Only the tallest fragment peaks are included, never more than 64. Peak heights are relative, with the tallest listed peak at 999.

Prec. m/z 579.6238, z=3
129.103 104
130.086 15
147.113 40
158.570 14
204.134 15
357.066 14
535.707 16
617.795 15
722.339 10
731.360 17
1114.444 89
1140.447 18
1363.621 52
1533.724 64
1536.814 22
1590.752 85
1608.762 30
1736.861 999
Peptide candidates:
1. YLSERENRADEVAGK (90%)
Modifications: none
Elemental formula: C72H117N23O27
Theoretical neutral mass: 1735.8489 Da
Mass error: +0.4 ppm
Share of listed intensity explained: 86%
Cleavages seen: 4 of 14
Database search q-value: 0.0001
Source protein: N-acetylmuramoyl-L-alanine amidase AmiA (amiA, P36548)
Precursor neutral mass: 1735.850 Da
Stretches of unproven order: Y1-D10, V12-A13
Ions assigned: 1736.861: p; 129.103: y1-H2O; 1590.752: b14; 1533.724: b13; 1363.621: b11; 147.113: y1; 617.795: b10²⁺; 204.134: y2; 130.086: y1-NH3; 722.339: y13-NH3²⁺

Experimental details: In terms of species, the sample is from Escherichia coli. Sample details: strain: chi1488 (minicell-producing); material: minicells (cell poles); extract: anti-GFP pull-down of MS2-GFP-bound RNA, on-bead tryptic digest. Cleavage enzyme: trypsin. The mass spectrometer used for acquisition was Q Exactive Plus. Fragment m/z values are singly charged equivalents where a charge could be assigned, and as recorded otherwise.